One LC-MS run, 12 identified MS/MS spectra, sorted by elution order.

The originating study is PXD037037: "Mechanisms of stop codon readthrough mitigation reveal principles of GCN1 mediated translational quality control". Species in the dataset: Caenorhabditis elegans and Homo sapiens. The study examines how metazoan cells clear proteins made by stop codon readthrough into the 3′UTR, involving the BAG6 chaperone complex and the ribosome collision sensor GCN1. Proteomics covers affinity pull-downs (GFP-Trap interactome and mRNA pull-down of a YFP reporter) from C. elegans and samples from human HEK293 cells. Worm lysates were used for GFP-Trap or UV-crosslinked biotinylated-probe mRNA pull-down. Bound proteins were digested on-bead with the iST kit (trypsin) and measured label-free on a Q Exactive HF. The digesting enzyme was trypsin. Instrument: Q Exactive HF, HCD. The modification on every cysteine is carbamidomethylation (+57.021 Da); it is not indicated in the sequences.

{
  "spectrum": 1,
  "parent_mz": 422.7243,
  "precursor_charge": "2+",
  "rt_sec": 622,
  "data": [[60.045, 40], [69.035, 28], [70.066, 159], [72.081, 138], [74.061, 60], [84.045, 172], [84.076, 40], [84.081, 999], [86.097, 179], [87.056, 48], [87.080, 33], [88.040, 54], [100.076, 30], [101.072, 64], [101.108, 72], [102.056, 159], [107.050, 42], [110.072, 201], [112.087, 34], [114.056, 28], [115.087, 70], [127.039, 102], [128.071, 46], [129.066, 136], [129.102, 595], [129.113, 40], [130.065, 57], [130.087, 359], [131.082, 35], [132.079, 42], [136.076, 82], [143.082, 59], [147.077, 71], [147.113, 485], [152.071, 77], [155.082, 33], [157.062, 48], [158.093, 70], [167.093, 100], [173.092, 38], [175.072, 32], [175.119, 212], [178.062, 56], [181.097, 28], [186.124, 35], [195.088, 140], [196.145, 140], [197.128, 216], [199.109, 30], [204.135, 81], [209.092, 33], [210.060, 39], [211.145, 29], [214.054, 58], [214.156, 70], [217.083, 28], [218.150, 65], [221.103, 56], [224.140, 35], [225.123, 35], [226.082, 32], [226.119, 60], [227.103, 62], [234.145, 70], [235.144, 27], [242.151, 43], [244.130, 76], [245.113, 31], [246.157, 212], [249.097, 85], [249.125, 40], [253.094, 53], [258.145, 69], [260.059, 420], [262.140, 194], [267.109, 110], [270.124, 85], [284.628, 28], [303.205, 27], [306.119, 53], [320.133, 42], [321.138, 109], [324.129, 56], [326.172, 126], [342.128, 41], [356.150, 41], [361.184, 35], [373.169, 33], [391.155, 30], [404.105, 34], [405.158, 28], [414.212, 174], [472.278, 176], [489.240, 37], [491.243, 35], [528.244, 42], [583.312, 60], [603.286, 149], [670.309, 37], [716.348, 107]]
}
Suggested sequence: KDEPLDK, 98%
Annotated peaks: 70.07 imm. P, 84.05 imm. E-H2O, 84.08 imm. K-NH3, 86.10 imm. L/I, 88.04 imm. D, 101.11 a1, 102.06 imm. E, 129.10 y1-H2O, 130.09 y1-NH3, 147.11 y1, 226.12 b2-H2O, 227.10 b2-NH3, 244.13 b2, 245.11 y2-NH3, 262.14 y2, 326.17 int PLD, 342.13 int DEP, 373.17 b3, 414.21 precursor-NH3(2+), 472.28 y4, 583.31 b5, 716.35 y6

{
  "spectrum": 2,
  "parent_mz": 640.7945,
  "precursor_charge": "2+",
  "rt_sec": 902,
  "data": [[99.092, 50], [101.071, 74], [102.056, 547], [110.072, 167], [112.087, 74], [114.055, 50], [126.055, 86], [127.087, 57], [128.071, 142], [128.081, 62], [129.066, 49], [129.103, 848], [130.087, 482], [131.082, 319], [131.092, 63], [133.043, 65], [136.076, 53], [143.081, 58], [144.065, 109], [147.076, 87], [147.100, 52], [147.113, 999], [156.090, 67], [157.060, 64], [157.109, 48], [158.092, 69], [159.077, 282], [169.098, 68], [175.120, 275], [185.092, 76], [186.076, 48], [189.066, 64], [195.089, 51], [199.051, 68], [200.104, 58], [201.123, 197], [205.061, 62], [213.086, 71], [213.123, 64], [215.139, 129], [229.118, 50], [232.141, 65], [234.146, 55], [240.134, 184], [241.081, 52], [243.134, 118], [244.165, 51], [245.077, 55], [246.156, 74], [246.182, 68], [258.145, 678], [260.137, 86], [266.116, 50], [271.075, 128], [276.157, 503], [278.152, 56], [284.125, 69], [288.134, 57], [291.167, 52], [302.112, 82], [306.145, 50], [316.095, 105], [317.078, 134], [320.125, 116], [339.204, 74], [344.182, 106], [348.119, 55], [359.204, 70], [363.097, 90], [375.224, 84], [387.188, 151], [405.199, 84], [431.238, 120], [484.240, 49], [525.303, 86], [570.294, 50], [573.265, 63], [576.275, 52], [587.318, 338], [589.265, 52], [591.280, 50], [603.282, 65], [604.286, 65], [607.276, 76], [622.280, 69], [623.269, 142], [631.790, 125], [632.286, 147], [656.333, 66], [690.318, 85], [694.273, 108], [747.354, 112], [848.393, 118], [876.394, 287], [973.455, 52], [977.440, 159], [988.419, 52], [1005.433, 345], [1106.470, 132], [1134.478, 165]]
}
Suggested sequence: RLTTDCEEEK, 99%
Annotated peaks: 102.06 imm. E, 112.09 imm. R-NH3, 129.10 y1-H2O, 130.09 y1-NH3, 133.04 imm. C(cam), 147.11 y1, 258.15 y2-H2O, 276.16 y2, 387.19 y3-H2O, 405.20 y3, 570.29 b5-NH3, 587.32 b5, 631.79 precursor-H2O(2+), 632.29 precursor-NH3(2+), 694.27 y5, 747.35 b6, 848.39 a7, 876.39 b7, 977.44 a8, 1005.43 b8, 1106.47 y9-H2O, 1134.48 b9

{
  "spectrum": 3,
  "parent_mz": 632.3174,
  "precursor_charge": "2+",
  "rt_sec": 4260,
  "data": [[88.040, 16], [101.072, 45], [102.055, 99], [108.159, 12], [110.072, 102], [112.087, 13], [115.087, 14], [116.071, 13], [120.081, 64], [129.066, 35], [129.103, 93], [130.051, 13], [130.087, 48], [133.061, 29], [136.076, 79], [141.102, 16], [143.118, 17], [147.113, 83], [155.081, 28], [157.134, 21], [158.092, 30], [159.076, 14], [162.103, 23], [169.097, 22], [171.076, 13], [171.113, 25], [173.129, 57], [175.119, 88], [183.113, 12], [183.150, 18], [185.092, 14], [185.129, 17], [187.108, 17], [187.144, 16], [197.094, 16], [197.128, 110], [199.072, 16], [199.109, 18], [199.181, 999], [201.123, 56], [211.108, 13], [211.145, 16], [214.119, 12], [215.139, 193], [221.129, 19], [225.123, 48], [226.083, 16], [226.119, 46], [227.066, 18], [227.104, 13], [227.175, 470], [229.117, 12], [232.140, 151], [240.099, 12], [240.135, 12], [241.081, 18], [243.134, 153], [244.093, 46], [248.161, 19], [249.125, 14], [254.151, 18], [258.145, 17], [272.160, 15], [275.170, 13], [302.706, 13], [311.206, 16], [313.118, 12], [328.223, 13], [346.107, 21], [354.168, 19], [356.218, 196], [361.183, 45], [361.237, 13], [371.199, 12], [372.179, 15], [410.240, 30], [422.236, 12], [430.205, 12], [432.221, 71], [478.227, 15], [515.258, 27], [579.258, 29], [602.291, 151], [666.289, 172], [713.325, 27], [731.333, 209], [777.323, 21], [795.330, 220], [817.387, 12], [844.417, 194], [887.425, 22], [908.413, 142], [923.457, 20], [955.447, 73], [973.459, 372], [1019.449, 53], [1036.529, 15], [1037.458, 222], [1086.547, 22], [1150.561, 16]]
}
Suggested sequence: LIEIESM[Oxidation]AEGR, 99%
Annotated peaks: 102.06 imm. E, 112.09 imm. R-NH3, 158.09 y1-NH3, 175.12 y1, 199.18 a2, 215.14 int IE-CO, 225.12 int IE-H2O, 227.18 b2, 232.14 y2, 243.13 int IE, 328.22 a3, 354.17 int EIE-H2O, 356.22 b3, 361.18 y3, 372.18 int EIE, 432.22 y4, 515.26 y5-CH4SO, 579.26 y5, 602.29 y6-CH4SO, 666.29 y6, 731.33 y7-CH4SO, 777.32 y7-H2O, 795.33 y7, 844.42 y8-CH4SO, 908.41 y8, 973.46 y9-CH4SO, 1019.45 y9-H2O, 1037.46 y9, 1086.55 y10-CH4SO

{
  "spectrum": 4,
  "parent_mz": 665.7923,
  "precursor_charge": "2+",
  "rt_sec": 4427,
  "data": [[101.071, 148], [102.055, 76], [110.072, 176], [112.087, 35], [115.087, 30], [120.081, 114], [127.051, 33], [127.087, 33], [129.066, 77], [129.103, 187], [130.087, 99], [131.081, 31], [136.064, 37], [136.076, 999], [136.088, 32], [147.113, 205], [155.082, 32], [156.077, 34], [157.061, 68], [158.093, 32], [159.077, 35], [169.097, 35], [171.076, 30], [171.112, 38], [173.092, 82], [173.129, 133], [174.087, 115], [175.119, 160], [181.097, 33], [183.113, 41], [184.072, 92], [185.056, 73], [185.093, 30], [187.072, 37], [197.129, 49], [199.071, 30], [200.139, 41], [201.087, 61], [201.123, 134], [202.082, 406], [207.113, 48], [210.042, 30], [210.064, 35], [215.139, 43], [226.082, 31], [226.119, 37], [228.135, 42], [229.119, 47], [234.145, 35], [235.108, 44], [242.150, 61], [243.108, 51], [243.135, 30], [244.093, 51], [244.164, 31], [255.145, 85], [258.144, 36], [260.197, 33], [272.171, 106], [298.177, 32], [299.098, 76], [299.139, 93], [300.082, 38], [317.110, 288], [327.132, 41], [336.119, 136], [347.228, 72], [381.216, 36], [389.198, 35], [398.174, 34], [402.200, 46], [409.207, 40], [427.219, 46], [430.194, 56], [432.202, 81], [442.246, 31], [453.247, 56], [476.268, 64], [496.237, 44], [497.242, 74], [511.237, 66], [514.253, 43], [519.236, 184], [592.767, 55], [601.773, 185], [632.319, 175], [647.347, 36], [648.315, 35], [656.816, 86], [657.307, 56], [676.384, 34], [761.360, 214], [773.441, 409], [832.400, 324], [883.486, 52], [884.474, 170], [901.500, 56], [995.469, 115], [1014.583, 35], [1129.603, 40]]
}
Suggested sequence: GDYYAEISCPR, 99%
Annotated peaks: 102.06 imm. E, 112.09 imm. R-NH3, 136.08 imm. Y, 158.09 y1-NH3, 175.12 y1, 255.15 y2-NH3, 272.17 y2, 336.12 b3, 398.17 int YYA, 432.20 y3, 519.24 y4, 632.32 y5, 761.36 y6, 832.40 y7, 995.47 y8

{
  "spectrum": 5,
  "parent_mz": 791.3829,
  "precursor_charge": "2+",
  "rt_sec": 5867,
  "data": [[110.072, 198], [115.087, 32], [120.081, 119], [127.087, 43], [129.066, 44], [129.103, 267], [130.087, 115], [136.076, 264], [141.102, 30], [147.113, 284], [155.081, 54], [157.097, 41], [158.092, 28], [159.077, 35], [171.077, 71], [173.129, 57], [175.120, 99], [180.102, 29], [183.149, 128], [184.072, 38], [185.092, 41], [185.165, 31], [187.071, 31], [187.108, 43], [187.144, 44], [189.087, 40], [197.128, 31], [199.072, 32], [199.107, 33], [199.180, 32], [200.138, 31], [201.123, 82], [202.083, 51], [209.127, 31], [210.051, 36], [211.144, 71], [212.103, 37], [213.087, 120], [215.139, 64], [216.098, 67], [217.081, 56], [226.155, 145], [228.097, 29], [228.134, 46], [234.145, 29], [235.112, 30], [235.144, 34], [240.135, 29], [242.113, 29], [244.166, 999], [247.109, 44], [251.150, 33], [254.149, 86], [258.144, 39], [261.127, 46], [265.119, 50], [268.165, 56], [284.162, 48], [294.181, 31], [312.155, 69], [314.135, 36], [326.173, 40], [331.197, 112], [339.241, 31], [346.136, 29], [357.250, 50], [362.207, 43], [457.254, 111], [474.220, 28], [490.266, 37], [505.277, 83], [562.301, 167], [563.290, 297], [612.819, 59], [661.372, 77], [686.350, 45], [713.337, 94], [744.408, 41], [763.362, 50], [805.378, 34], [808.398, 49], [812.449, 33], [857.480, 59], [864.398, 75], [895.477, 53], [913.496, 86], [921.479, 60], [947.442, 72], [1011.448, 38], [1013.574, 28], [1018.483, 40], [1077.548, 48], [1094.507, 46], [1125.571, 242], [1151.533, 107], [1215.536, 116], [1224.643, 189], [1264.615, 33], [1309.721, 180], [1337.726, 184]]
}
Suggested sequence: VGPLGFM[Oxidation]TTGDEVSR, 90%
Annotated peaks: 120.08 imm. F, 129.10 a2, 157.10 b2, 158.09 y1-NH3, 175.12 y1, 226.16 a3, 254.15 b3, 490.27 y4, 713.34 y13(2+), 763.36 y7, 864.40 y8, 947.44 y9-CH4SO, 1011.45 y9, 1151.53 y11-CH4SO, 1215.54 y11, 1264.62 y12-CH4SO

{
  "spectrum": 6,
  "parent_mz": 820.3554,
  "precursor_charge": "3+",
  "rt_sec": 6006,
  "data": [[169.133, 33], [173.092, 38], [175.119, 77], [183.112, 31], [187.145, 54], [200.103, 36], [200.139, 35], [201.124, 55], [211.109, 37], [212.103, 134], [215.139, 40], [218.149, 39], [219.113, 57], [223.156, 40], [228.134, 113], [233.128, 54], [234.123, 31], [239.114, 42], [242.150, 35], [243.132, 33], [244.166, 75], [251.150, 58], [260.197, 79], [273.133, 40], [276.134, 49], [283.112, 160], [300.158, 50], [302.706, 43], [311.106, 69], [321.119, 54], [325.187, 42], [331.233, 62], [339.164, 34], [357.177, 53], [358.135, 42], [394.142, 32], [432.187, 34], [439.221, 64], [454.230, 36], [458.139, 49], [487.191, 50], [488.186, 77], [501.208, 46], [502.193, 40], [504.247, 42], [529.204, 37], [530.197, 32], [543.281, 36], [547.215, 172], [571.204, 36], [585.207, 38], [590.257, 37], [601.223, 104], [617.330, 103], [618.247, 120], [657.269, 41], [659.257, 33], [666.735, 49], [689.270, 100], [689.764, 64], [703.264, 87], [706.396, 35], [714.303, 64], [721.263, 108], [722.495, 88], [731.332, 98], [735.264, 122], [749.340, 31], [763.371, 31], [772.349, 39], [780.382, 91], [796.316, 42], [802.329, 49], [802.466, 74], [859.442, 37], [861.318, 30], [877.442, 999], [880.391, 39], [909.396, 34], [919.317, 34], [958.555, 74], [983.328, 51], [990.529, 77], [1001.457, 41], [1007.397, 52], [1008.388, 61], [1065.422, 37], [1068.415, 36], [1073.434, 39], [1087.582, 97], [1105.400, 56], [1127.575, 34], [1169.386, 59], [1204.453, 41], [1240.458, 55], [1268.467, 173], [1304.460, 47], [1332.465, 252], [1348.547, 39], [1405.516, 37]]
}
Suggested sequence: M[Oxidation]YM[Oxidation]SEHGDWYHIPYGNDAIK, 99%
Annotated peaks: 260.20 y2, 283.11 a2, 300.16 y6-H2O(2+), 311.11 b2, 331.23 y3, 358.14 int GNDA, 394.14 b3-CH4SO, 432.19 int PYGN, 439.22 y8(2+), 458.14 b3, 543.28 y5-NH3, 547.22 int PYGND, 585.21 b9(2+), 617.33 y6, 618.25 int PYGNDA, 666.74 b10(2+), 735.26 b11(2+), 763.37 y7-NH3, 780.38 y7, 859.44 y8-H2O, 877.44 y8, 919.32 b8-CH4SO, 983.33 b8, 990.53 y9, 1001.46 y17(2+), 1007.40 b16(2+), 1105.40 b9-CH4SO, 1127.58 y10, 1169.39 b9, 1268.47 b10-CH4SO, 1332.47 b10, 1405.52 b11-CH4SO

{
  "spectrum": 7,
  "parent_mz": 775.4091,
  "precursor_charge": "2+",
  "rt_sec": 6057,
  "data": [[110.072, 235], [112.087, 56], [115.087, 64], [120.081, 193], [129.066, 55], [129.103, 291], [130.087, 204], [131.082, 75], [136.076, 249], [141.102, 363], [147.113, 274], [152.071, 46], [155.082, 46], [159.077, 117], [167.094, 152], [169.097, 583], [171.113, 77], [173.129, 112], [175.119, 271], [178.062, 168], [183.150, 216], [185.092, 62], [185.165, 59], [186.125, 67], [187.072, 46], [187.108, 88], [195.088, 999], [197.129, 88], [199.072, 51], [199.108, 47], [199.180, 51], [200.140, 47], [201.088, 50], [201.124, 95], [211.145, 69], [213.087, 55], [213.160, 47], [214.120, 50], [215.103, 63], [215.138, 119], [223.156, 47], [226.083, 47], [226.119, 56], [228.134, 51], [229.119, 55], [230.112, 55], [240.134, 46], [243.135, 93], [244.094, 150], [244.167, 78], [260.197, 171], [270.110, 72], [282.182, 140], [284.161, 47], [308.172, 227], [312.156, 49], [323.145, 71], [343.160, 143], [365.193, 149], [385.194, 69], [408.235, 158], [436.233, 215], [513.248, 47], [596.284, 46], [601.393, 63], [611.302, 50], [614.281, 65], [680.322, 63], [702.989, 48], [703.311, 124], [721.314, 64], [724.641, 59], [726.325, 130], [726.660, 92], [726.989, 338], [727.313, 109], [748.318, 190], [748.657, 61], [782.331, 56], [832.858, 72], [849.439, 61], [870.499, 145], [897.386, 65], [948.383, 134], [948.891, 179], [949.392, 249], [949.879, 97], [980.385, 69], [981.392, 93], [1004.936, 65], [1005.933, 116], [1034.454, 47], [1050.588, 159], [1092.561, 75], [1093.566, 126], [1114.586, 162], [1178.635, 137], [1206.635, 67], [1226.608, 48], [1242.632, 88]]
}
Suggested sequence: GHIGAPM[Oxidation]PGDVLELK, 99%
Annotated peaks: 110.07 imm. H, 129.10 y1-H2O, 130.09 y1-NH3, 147.11 y1, 167.09 a2, 195.09 b2, 226.12 int GAP, 260.20 y2, 270.11 int PGD, 308.17 b3, 365.19 b4, 408.24 a5, 436.23 b5, 601.39 y5, 611.30 int PGDVLE, 680.32 b7, 870.50 y8, 1050.59 y10-CH4SO, 1114.59 y10, 1242.63 y12

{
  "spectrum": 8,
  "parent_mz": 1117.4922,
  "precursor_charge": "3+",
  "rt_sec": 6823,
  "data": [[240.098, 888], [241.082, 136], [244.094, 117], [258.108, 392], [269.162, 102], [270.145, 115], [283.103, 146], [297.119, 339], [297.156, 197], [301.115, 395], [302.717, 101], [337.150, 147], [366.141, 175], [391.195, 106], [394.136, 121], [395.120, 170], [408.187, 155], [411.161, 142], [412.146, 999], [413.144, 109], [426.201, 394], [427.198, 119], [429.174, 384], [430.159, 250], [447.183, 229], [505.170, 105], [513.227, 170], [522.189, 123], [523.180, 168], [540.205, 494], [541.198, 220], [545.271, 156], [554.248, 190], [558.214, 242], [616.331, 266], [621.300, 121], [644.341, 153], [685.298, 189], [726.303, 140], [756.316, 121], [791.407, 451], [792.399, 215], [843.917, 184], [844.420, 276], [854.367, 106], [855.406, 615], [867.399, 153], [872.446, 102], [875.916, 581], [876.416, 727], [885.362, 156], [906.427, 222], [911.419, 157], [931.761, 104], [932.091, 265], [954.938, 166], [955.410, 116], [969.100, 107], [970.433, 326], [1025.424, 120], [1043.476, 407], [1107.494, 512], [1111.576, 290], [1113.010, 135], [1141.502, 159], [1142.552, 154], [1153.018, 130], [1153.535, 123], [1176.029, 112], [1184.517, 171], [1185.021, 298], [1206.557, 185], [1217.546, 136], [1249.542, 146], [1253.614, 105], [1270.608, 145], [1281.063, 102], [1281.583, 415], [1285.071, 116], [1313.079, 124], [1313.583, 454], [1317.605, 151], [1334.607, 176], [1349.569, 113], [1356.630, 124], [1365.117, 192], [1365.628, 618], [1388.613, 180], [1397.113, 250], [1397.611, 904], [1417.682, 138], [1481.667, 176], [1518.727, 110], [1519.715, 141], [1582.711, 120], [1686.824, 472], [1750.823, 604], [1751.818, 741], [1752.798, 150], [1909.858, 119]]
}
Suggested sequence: EQGDQPAGAESGGEESAPATFQVHDGLFM[Oxidation]TDR, 99%
Annotated peaks: 240.10 b2-H2O, 241.08 b2-NH3, 244.09 int GGE, 258.11 b2, 270.15 int PAT, 297.12 b3-H2O, 297.16 int QPA, 301.12 int QGD, 391.20 y3, 412.15 b4-H2O, 426.20 int PAGAE, 429.17 int QGDQ, 430.16 b4, 513.23 int PAGAES, 540.21 b5-H2O, 541.20 b5-NH3, 545.27 int PATFQ, 554.25 y9(2+), 558.21 b5, 621.30 y5-CH4SO, 644.34 int PATFQV, 685.30 y5, 726.30 b7, 791.41 y7-CH4SO, 843.92 y15-CH4SO(2+), 844.42 y15-CH4SO(2+)+i, 854.37 b9, 855.41 y7, 867.40 y15-NH3(2+), 875.92 y15(2+), 876.42 y15(2+)+i, 906.43 y8-CH4SO, 911.42 y16(2+), 954.94 y17(2+), 970.43 y8, 1107.49 y9, 1142.55 y10-CH4SO, 1176.03 y22-NH3(2+), 1184.52 y22(2+), 1185.02 y22(2+)+i, 1206.56 y10, 1270.61 y11-CH4SO, 1313.08 y25(2+), 1317.61 y11-NH3, 1334.61 y11, 1365.12 y27-CH4SO(2+), 1388.61 y27-NH3(2+), 1397.11 y27(2+), 1417.68 y12-CH4SO, 1481.67 y12, 1518.73 y13-CH4SO, 1582.71 y13, 1686.82 y15-CH4SO, 1750.82 y15, 1751.82 y15+i

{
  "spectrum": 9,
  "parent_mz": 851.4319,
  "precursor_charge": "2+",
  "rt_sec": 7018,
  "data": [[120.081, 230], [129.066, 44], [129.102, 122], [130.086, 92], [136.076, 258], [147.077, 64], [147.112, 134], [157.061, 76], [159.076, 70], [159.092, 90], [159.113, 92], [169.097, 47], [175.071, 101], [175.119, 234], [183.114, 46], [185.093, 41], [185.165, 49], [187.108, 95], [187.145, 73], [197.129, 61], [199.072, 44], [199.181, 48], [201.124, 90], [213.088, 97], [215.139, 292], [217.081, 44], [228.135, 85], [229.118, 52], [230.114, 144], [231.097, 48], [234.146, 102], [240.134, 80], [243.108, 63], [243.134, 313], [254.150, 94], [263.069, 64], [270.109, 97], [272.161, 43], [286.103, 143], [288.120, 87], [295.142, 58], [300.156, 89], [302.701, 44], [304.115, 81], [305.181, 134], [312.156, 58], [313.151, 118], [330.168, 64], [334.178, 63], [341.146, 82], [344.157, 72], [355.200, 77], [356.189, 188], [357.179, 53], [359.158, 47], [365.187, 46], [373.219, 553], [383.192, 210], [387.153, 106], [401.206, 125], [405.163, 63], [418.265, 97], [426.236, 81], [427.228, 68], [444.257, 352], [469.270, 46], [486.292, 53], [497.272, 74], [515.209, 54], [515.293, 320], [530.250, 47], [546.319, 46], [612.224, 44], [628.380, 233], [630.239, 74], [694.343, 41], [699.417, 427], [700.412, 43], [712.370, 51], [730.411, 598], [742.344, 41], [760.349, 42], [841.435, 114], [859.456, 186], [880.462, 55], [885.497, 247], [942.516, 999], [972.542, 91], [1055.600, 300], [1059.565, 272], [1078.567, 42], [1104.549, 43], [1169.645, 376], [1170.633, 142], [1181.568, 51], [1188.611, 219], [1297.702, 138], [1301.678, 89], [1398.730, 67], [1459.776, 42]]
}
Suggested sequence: SSETQNLGWALAAPTR, 99%
Annotated peaks: 147.08 a2, 157.06 b2-H2O, 159.09 imm. W, 169.10 int AP, 175.07 b2, 175.12 y1, 199.07 int SE-H2O, 213.09 int ET-H2O, 217.08 int SE, 228.14 int NL, 230.11 int TQ, 231.10 int ET, 240.13 int AAP, 243.11 int QN, 286.10 b3-H2O, 304.12 b3, 341.15 int ETQ-H2O, 344.16 int TQN, 356.19 y3-NH3, 359.16 int ETQ, 373.22 y3, 387.15 b4-H2O, 405.16 b4, 427.23 y4-NH3, 444.26 y4, 515.21 b5-H2O, 515.29 y5, 628.38 y6, 630.24 b6-NH3, 699.42 y7, 742.34 b7-H2O, 760.35 b7, 885.50 y8, 942.52 y9, 1055.60 y10, 1169.65 y11, 1297.70 y12
Likely also present: LEGTLESLEPSQLASK [z=2] - 147.11 y1, 234.15 y2, 243.13 b2, 300.16 b3, 305.18 y3, 401.21 b4, 418.27 y4, 730.41 y7, 859.46 y8, 972.54 y9, 1059.57 y10, 1188.61 y11, 1459.78 y14

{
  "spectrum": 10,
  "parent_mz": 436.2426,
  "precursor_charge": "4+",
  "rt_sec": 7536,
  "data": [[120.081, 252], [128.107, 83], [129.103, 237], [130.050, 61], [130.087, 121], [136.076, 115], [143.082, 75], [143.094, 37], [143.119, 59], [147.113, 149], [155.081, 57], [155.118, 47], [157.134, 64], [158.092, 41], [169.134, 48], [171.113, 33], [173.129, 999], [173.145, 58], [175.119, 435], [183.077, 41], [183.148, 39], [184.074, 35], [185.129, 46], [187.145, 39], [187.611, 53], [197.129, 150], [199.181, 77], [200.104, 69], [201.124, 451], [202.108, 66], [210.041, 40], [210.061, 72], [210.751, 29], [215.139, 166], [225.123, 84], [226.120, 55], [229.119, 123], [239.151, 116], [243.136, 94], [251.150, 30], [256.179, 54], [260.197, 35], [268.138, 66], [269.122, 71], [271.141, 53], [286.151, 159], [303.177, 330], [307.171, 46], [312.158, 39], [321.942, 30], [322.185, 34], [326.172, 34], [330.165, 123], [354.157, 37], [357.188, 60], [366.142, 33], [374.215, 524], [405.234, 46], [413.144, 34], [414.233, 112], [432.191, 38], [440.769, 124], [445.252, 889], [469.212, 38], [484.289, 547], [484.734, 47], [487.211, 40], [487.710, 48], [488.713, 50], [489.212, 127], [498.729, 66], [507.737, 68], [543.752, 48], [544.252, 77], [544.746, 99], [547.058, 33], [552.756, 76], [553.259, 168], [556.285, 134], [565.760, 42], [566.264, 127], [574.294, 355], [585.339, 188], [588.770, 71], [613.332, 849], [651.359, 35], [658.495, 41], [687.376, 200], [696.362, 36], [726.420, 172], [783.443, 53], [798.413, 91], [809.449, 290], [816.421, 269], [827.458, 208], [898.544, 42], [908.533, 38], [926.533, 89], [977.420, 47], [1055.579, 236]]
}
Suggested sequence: VRIDEITVELEAAQR, 99%
Annotated peaks: 143.08 int AA, 158.09 y1-NH3, 173.13 int TV-CO, 175.12 y1, 187.15 int IT-CO, 187.61 y3(2+), 197.13 int IT-H2O, 200.10 int AQ, 201.12 int TV, 215.14 int IT, 225.12 int EI-H2O, 229.12 int ID, 239.15 b2-NH3, 243.14 int EI, 256.18 b2, 271.14 int AAQ, 286.15 y2-NH3, 303.18 y2, 307.17 b5(2+), 312.16 int TVE-H2O, 330.17 int TVE, 357.19 y3-NH3, 374.22 y3, 405.23 b7-H2O(2+), 414.23 b7(2+), 445.25 y4, 484.29 b4, 556.29 y5-H2O, 574.29 y5, 585.34 a5, 613.33 b5, 687.38 y6, 726.42 b6, 798.41 y7-H2O, 809.45 b7-H2O, 816.42 y7, 827.46 b7, 908.53 b8-H2O, 926.53 b8, 1055.58 b9

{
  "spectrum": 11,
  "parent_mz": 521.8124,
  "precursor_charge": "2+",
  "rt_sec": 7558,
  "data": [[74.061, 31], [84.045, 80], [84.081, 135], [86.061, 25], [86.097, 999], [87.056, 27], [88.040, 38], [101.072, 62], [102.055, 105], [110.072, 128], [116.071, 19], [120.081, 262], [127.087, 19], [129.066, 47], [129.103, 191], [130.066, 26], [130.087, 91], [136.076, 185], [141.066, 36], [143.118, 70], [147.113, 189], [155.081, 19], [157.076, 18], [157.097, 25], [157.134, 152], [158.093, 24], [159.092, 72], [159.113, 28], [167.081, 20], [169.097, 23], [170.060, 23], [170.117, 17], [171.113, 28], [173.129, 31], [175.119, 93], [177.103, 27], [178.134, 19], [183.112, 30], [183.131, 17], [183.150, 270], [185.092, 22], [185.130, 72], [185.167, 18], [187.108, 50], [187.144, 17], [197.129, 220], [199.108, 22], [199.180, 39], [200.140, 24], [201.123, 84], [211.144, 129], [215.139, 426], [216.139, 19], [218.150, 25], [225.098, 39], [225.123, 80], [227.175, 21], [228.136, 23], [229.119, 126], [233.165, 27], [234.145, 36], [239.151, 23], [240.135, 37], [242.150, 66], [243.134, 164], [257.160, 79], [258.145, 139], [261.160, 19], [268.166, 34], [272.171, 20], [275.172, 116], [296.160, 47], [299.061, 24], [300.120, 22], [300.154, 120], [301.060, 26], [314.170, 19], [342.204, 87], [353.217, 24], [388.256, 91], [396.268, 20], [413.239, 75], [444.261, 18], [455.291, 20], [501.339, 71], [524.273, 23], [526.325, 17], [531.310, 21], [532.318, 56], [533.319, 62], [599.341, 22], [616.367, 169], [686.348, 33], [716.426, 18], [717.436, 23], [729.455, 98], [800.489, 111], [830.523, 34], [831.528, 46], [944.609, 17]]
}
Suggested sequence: ELALDLLQK, 99%
Annotated peaks: 84.05 imm. E-H2O, 84.08 imm. K-NH3, 86.10 imm. L/I, 88.04 imm. D, 101.07 imm. Q, 102.06 a1, 129.10 y1-H2O, 130.09 y1-NH3, 147.11 y1, 157.13 int LA-CO, 185.13 int LA, 199.18 int LL-CO, 201.12 int LD-CO, 215.14 a2, 225.12 b2-H2O, 227.18 int LL, 229.12 int LD, 242.15 int LQ, 243.13 b2, 257.16 y2-H2O, 258.15 y2-NH3, 275.17 y2, 296.16 b3-H2O, 300.15 int ALD, 314.17 b3, 342.20 int LDL, 388.26 y3, 413.24 int LALD, 501.34 y4, 524.27 b5-H2O, 599.34 y5-NH3, 616.37 y5, 729.46 y6, 800.49 y7

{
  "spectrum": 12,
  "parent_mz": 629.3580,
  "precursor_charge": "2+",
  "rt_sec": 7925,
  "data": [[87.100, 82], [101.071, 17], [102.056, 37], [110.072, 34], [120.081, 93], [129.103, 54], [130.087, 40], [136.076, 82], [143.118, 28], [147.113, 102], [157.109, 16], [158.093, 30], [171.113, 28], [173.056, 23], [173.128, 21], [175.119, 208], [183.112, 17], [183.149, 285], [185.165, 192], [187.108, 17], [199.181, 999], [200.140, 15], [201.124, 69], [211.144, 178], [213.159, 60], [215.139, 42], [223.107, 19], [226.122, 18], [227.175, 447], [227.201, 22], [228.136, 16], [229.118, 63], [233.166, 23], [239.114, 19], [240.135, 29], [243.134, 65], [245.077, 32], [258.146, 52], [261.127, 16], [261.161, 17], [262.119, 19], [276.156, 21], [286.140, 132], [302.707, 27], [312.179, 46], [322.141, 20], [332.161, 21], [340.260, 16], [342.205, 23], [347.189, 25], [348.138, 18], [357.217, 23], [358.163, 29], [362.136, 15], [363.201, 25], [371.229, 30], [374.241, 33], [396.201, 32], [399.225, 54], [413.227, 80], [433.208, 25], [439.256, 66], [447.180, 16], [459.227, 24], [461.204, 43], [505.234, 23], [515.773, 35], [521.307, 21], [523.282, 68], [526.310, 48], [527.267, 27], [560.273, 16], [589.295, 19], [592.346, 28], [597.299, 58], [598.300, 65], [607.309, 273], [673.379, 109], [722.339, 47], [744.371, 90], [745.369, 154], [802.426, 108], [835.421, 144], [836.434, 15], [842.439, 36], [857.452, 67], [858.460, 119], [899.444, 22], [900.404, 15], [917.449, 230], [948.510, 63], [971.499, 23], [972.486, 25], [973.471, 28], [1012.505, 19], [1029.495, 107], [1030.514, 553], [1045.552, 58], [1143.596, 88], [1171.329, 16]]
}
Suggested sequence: VIPLLDPYAEK, 99%
Annotated peaks: 102.06 imm. E, 129.10 y1-H2O, 130.09 y1-NH3, 136.08 imm. Y, 147.11 y1, 185.17 a2, 213.16 b2, 258.15 y2-H2O, 276.16 y2, 347.19 y3, 523.28 y9(2+), 589.30 y5-H2O, 607.31 y5, 722.34 y6, 835.42 y7, 948.51 y8, 1045.55 y9